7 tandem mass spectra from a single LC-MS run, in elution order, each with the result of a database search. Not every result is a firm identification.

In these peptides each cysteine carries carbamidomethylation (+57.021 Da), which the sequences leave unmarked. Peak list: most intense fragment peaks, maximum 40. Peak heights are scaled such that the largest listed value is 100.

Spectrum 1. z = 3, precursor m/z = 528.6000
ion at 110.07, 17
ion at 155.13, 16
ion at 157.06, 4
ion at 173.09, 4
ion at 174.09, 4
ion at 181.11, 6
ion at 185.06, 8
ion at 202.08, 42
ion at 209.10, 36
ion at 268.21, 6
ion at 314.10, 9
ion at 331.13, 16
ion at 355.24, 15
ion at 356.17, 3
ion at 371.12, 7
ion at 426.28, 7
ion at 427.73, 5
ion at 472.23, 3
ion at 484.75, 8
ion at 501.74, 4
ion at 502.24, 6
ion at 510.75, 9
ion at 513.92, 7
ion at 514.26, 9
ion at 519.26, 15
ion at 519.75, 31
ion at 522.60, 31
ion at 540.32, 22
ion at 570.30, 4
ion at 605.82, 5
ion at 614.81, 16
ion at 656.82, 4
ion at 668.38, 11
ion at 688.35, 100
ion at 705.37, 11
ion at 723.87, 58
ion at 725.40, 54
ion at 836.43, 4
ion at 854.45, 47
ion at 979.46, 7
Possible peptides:
1) HAFTCRVAGGPGTPR, 90%
PTMs: only the fixed ones; Explained intensity: 41%; Neutral mass: 1582.778 Da
Matched peaks:
ion at 110.07, 17 "imm. H"
ion at 155.13, 16 "?"
ion at 157.06, 4 "?"
ion at 173.09, 4 "?"
ion at 174.09, 4 "?"
ion at 181.11, 6 "a2"
ion at 185.06, 8 "?"
ion at 202.08, 42 "?"
ion at 209.10, 36 "b2"
ion at 268.21, 6 "?"
ion at 314.10, 9 "?"
ion at 331.13, 16 "?"
ion at 355.24, 15 "?"
ion at 356.17, 3 "b3"
ion at 371.12, 7 "?"
ion at 426.28, 7 "?"
ion at 427.73, 5 "?"
ion at 472.23, 3 "b8++"
ion at 484.75, 8 "?"
ion at 501.74, 4 "?"
ion at 502.24, 6 "?"
ion at 510.75, 9 "?"
ion at 513.92, 7 "?"
ion at 514.26, 9 "?"
ion at 519.26, 15 "?"
ion at 519.75, 31 "?"
ion at 522.60, 31 "prec-H2O+++"
ion at 540.32, 22 "?"
ion at 570.30, 4 "?"
ion at 605.82, 5 "?"
ion at 614.81, 16 "y12++"
ion at 656.82, 4 "b13++"
ion at 668.38, 11 "?"
ion at 688.35, 100 "y13++"
ion at 705.37, 11 "?"
ion at 723.87, 58 "y14++"
ion at 725.40, 54 "?"
ion at 836.43, 4 "?"
ion at 854.45, 47 "?"
ion at 979.46, 7 "?"

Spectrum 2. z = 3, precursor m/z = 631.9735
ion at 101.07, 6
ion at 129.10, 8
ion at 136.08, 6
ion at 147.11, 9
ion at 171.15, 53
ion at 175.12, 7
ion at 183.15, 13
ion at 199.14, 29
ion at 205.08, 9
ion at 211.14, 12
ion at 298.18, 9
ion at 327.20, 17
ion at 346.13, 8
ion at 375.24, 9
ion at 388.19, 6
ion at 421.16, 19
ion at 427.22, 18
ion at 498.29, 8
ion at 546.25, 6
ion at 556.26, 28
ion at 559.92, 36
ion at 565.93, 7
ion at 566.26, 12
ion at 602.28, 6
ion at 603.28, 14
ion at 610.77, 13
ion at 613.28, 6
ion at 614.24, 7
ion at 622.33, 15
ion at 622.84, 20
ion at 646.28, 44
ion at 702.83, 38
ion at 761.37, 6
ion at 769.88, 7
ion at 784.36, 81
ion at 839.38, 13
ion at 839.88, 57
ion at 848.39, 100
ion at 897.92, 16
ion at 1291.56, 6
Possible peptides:
1) VVQYLAENCSKYYEK, 99%
PTMs: only the fixed ones; Explained intensity: 67%; Neutral mass: 1892.899 Da
Matched peaks:
ion at 101.07, 6 "imm. Q"
ion at 129.10, 8 "y1-H2O"
ion at 136.08, 6 "imm. Y"
ion at 147.11, 9 "y1"
ion at 171.15, 53 "a2"
ion at 175.12, 7 "?"
ion at 183.15, 13 "?"
ion at 199.14, 29 "b2"
ion at 205.08, 9 "?"
ion at 211.14, 12 "?"
ion at 298.18, 9 "?"
ion at 327.20, 17 "b3"
ion at 346.13, 8 "?"
ion at 375.24, 9 "?"
ion at 388.19, 6 "?"
ion at 421.16, 19 "?"
ion at 427.22, 18 "?"
ion at 498.29, 8 "?"
ion at 546.25, 6 "y8++"
ion at 556.26, 28 "?"
ion at 559.92, 36 "?"
ion at 565.93, 7 "y13+++"
ion at 566.26, 12 "y13+++ 13C"
ion at 602.28, 6 "y4"
ion at 603.28, 14 "?"
ion at 610.77, 13 "y9++"
ion at 613.28, 6 "?"
ion at 614.24, 7 "?"
ion at 622.33, 15 "?"
ion at 622.84, 20 "?"
ion at 646.28, 44 "y10++"
ion at 702.83, 38 "y11++"
ion at 761.37, 6 "?"
ion at 769.88, 7 "?"
ion at 784.36, 81 "y12++"
ion at 839.38, 13 "y13-H2O++"
ion at 839.88, 57 "y13-NH3++"
ion at 848.39, 100 "y13++"
ion at 897.92, 16 "y14++"
ion at 1291.56, 6 "y10"

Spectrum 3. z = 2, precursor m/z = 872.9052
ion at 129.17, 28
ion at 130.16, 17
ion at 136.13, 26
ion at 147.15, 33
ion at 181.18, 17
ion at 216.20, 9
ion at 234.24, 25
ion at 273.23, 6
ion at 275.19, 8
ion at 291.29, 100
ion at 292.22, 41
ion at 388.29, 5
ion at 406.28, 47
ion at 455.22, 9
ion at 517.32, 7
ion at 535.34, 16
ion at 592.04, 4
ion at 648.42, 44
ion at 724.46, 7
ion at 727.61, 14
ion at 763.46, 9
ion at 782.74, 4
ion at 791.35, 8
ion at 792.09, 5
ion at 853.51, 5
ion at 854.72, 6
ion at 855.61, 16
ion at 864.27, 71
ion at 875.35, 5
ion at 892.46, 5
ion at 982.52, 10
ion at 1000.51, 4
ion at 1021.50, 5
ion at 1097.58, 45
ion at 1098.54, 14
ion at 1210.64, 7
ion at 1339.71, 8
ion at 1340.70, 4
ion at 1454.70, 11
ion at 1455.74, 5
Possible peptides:
1) YQYLREEDLEDGSK, 60%
Neutral mass: 1743.796 Da
Matched peaks:
ion at 129.17, 28 "?"
ion at 130.16, 17 "?"
ion at 136.13, 26 "?"
ion at 147.15, 33 "?"
ion at 181.18, 17 "?"
ion at 216.20, 9 "?"
ion at 234.24, 25 "?"
ion at 273.23, 6 "?"
ion at 275.19, 8 "?"
ion at 291.29, 100 "?"
ion at 292.22, 41 "?"
ion at 388.29, 5 "?"
ion at 406.28, 47 "?"
ion at 455.22, 9 "?"
ion at 517.32, 7 "?"
ion at 535.34, 16 "?"
ion at 592.04, 4 "?"
ion at 648.42, 44 "?"
ion at 724.46, 7 "?"
ion at 727.61, 14 "?"
ion at 763.46, 9 "?"
ion at 782.74, 4 "?"
ion at 791.35, 8 "?"
ion at 792.09, 5 "?"
ion at 853.51, 5 "?"
ion at 854.72, 6 "?"
ion at 855.61, 16 "?"
ion at 864.27, 71 "?"
ion at 875.35, 5 "y8-NH3"
ion at 892.46, 5 "?"
ion at 982.52, 10 "?"
ion at 1000.51, 4 "?"
ion at 1021.50, 5 "?"
ion at 1097.58, 45 "?"
ion at 1098.54, 14 "?"
ion at 1210.64, 7 "?"
ion at 1339.71, 8 "?"
ion at 1340.70, 4 "?"
ion at 1454.70, 11 "?"
ion at 1455.74, 5 "?"

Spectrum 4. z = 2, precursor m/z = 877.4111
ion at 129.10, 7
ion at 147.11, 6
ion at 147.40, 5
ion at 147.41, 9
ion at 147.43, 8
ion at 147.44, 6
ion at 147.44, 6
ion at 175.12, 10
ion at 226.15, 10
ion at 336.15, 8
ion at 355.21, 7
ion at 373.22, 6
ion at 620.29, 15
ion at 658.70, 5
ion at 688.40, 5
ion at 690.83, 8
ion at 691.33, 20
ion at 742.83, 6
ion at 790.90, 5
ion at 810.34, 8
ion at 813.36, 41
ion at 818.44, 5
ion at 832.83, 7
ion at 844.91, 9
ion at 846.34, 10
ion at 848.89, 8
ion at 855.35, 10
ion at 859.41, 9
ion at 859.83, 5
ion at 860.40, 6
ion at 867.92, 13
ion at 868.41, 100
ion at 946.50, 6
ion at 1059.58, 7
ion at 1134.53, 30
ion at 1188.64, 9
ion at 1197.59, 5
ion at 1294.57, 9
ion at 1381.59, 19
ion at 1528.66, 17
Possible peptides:
1) KPFSCPECNLQFAR, 90%
PTMs: only the fixed ones; Explained intensity: 55%; Neutral mass: 1752.808 Da
Matched peaks:
ion at 129.10, 7 "?"
ion at 147.11, 6 "?"
ion at 147.40, 5 "?"
ion at 147.41, 9 "?"
ion at 147.43, 8 "?"
ion at 147.44, 6 "?"
ion at 147.44, 6 "?"
ion at 175.12, 10 "y1"
ion at 226.15, 10 "b2"
ion at 336.15, 8 "?"
ion at 355.21, 7 "b3-H2O"
ion at 373.22, 6 "b3"
ion at 620.29, 15 "b5"
ion at 658.70, 5 "?"
ion at 688.40, 5 "?"
ion at 690.83, 8 "?"
ion at 691.33, 20 "?"
ion at 742.83, 6 "?"
ion at 790.90, 5 "?"
ion at 810.34, 8 "?"
ion at 813.36, 41 "y13++"
ion at 818.44, 5 "?"
ion at 832.83, 7 "?"
ion at 844.91, 9 "?"
ion at 846.34, 10 "?"
ion at 848.89, 8 "?"
ion at 855.35, 10 "?"
ion at 859.41, 9 "?"
ion at 859.83, 5 "?"
ion at 860.40, 6 "?"
ion at 867.92, 13 "?"
ion at 868.41, 100 "prec-H2O++"
ion at 946.50, 6 "?"
ion at 1059.58, 7 "?"
ion at 1134.53, 30 "y9"
ion at 1188.64, 9 "?"
ion at 1197.59, 5 "?"
ion at 1294.57, 9 "y10"
ion at 1381.59, 19 "y11"
ion at 1528.66, 17 "y12"

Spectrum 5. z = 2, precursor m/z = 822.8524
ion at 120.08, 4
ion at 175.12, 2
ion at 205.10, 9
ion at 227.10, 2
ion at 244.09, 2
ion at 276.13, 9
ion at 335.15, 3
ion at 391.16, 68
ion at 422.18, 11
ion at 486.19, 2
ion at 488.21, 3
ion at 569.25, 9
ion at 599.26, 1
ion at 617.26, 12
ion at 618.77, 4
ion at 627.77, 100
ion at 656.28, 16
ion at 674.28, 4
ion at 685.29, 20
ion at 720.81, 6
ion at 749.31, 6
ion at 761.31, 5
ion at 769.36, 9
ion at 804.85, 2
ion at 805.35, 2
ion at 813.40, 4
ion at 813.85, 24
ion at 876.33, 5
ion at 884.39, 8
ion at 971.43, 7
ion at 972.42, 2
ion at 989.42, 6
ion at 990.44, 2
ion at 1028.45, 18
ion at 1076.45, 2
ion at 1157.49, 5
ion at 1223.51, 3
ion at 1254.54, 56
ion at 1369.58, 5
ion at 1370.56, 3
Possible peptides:
1) FGADPEGSDLSFSCR, 99%
PTMs: only the fixed ones; Explained intensity: 96%; Neutral mass: 1643.690 Da
Matched peaks:
ion at 120.08, 4 "imm. F"
ion at 175.12, 2 "y1"
ion at 205.10, 9 "b2"
ion at 227.10, 2 "int. PE"
ion at 244.09, 2 "int. GAD"
ion at 276.13, 9 "b3"
ion at 335.15, 3 "y2"
ion at 391.16, 68 "b4"
ion at 422.18, 11 "y3"
ion at 486.19, 2 "?"
ion at 488.21, 3 "b5"
ion at 569.25, 9 "y4"
ion at 599.26, 1 "?"
ion at 617.26, 12 "b6"
ion at 618.77, 4 "y11-H2O++"
ion at 627.77, 100 "y11++"
ion at 656.28, 16 "y5"
ion at 674.28, 4 "b7"
ion at 685.29, 20 "y12++"
ion at 720.81, 6 "y13++"
ion at 749.31, 6 "y14++"
ion at 761.31, 5 "b8"
ion at 769.36, 9 "y6"
ion at 804.85, 2 "?"
ion at 805.35, 2 "?"
ion at 813.40, 4 "?"
ion at 813.85, 24 "prec-H2O++"
ion at 876.33, 5 "b9"
ion at 884.39, 8 "y7"
ion at 971.43, 7 "y8"
ion at 972.42, 2 "?"
ion at 989.42, 6 "b10"
ion at 990.44, 2 "?"
ion at 1028.45, 18 "y9"
ion at 1076.45, 2 "b11"
ion at 1157.49, 5 "y10"
ion at 1223.51, 3 "?"
ion at 1254.54, 56 "y11"
ion at 1369.58, 5 "y12"
ion at 1370.56, 3 "?"

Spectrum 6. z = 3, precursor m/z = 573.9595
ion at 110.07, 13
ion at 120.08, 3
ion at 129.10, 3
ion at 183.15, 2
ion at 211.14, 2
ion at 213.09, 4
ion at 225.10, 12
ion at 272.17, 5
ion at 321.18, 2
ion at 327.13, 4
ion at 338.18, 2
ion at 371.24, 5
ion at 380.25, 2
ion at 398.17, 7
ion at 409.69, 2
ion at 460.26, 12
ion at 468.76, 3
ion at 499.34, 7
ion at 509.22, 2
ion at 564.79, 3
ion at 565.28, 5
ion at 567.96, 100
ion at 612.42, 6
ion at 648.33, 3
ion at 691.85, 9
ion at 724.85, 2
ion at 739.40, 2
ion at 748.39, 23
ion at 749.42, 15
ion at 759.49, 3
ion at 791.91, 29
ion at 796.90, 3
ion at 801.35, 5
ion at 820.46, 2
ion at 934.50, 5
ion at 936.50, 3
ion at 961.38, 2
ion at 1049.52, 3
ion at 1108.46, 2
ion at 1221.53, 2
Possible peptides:
1) HSLSFNDCFLKVPR, 99%
PTMs: only the fixed ones; Explained intensity: 77%; Neutral mass: 1718.857 Da
Matched peaks:
ion at 110.07, 13 "imm. H"
ion at 120.08, 3 "imm. F"
ion at 129.10, 3 "?"
ion at 183.15, 2 "?"
ion at 211.14, 2 "?"
ion at 213.09, 4 "?"
ion at 225.10, 12 "b2"
ion at 272.17, 5 "y2"
ion at 321.18, 2 "?"
ion at 327.13, 4 "?"
ion at 338.18, 2 "b3"
ion at 371.24, 5 "y3"
ion at 380.25, 2 "y6++"
ion at 398.17, 7 "?"
ion at 409.69, 2 "?"
ion at 460.26, 12 "y7++"
ion at 468.76, 3 "?"
ion at 499.34, 7 "y4"
ion at 509.22, 2 "?"
ion at 564.79, 3 "?"
ion at 565.28, 5 "?"
ion at 567.96, 100 "prec-H2O+++"
ion at 612.42, 6 "y5"
ion at 648.33, 3 "y10++"
ion at 691.85, 9 "y11++"
ion at 724.85, 2 "b12++"
ion at 739.40, 2 "?"
ion at 748.39, 23 "y12++"
ion at 749.42, 15 "?"
ion at 759.49, 3 "y6"
ion at 791.91, 29 "y13++"
ion at 796.90, 3 "?"
ion at 801.35, 5 "b7"
ion at 820.46, 2 "?"
ion at 934.50, 5 "?"
ion at 936.50, 3 "?"
ion at 961.38, 2 "b8"
ion at 1049.52, 3 "?"
ion at 1108.46, 2 "b9"
ion at 1221.53, 2 "b10"

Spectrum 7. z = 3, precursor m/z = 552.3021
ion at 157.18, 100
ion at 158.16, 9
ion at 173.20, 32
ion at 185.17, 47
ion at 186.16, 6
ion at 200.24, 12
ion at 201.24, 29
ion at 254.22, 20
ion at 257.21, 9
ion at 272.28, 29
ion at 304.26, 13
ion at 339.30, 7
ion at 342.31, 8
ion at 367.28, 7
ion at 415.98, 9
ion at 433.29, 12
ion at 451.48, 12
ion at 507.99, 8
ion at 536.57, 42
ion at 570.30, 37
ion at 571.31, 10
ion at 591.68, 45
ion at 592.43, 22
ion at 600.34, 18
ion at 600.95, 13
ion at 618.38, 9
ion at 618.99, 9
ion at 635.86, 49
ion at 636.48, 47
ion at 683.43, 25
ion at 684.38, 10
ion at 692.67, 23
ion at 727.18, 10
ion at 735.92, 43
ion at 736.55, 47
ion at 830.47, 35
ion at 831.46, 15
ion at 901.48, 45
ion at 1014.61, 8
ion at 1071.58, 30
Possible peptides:
1) ALSLAQGLAFLHEER, 60%
Neutral mass: 1653.884 Da
Matched peaks: no assignments

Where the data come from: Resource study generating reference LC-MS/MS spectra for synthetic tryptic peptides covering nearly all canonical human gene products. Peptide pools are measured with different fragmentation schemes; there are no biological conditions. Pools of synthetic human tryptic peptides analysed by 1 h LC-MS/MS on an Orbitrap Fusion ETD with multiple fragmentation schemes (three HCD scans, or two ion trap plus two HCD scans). Fragmentation = HCD. Origin: chemical peptide synthesis.